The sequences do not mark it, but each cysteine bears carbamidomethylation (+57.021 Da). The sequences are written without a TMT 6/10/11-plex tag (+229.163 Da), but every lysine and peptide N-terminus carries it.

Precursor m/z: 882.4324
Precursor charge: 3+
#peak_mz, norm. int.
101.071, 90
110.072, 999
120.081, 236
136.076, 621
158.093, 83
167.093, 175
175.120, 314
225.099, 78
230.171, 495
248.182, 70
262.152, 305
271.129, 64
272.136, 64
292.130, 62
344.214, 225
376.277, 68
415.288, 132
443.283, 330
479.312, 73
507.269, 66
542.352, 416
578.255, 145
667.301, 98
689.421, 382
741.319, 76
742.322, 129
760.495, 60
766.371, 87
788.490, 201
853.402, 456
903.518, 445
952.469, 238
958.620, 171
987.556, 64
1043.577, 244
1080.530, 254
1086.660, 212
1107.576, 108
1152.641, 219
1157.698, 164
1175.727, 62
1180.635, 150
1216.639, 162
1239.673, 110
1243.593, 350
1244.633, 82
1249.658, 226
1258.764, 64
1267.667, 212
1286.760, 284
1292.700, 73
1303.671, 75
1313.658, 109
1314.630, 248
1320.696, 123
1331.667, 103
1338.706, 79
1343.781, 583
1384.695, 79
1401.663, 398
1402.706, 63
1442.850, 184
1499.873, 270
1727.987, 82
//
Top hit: NVVFVDM[Oxidation]GHSAYQVSVCAFNR
Probability: 99%
Theoretical neutral mass: 2644.2729 Da
Error: +0.9 ppm
Backbone bonds with an ion: 17 of 20
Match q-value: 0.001
Assignments: 101.07 = imm(Q); 110.07 = imm(H); 120.08 = imm(F); 136.08 = imm(Y); 158.09 = y1-NH3; 175.12 = y1; 225.10 = int(HS); 230.17 = tag ion; 272.14 = y2-NH3; 292.13 = int(YQ); 344.21 = b1; 415.29 = a2; 443.28 = b2; 507.27 = y4; 542.35 = b3; 667.30 = y5; 689.42 = b4; 760.50 = a5; 766.37 = y6; 788.49 = b5; 853.40 = y7; 903.52 = b6; 952.47 = y8; 1043.58 = b8-CH4SO; 1080.53 = y9; 1107.58 = b8; 1180.64 = b9-CH4SO; 1216.64 = a9; 1243.59 = y10; 1244.63 = b9; 1267.67 = b10-CH4SO; 1303.67 = a10; 1313.66 = b10-H2O; 1314.63 = y11; 1331.67 = b10; 1338.71 = b11-CH4SO; 1384.70 = b11-H2O; 1401.66 = y12; 1402.71 = b11

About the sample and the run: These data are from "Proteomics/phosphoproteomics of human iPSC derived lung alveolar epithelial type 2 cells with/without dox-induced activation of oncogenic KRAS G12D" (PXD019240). The sample was prepared from Homo sapiens. Recorded for this sample: strain: iPSC line with NKX2-1 GFP and SFTPC tdTomato reporters; material: iPSC-derived alveolar epithelial type 2 cells; genotype: doxycycline-inducible KRAS G12D in AAVS1; extract: whole proteome; tmt mix: doxycycline vs vehicle. The protease here was trypsin. Analysis was carried out on Q Exactive HF-X. Fragments with a clear isotope pattern were recalculated as singly charged ions.